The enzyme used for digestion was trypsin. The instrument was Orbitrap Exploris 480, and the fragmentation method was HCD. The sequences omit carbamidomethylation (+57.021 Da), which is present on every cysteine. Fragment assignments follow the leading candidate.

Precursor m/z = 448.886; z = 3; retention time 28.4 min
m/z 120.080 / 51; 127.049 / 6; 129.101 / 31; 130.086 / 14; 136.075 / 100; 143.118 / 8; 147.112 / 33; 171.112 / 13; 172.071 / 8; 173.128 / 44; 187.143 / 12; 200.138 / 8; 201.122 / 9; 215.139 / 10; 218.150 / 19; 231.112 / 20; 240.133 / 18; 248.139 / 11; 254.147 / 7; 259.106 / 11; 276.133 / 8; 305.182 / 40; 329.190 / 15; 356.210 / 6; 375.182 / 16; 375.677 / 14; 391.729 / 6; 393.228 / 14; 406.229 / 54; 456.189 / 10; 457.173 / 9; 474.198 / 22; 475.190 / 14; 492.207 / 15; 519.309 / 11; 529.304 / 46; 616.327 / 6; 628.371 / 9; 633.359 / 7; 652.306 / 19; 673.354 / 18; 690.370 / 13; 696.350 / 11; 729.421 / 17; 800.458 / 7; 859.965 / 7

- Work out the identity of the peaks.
  - y1 +K, 147.11
- y2 +A, 218.15
- y3 +S, 305.18
- y4 +T, 406.23
- y5 +I, 519.31
- y6 +N, 633.36
- y7 +G, 690.37
- b2 +QF, 276.13
- b4 +ES, 492.21
- y1-H2O, 129.10
- y1-NH3, 130.09
- y2-H2O, 200.14
- y2-NH3, 201.12
- y6-NH3, 616.33
- y7-NH3, 673.35
- b2-NH3, 259.11
- b4-H2O, 474.20
- a2, 248.14
- GN internal, 172.07
- IT-CO internal, 187.14
- IT internal, 215.14
- imm. F, 120.08
- imm. Y, 136.08

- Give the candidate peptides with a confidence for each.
  QFESYGNITSAK - 99%

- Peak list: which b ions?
  b2 and b4.

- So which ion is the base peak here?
  The ion at m/z 136.075 is imm. Y, corresponding to the immonium ion of tyrosine.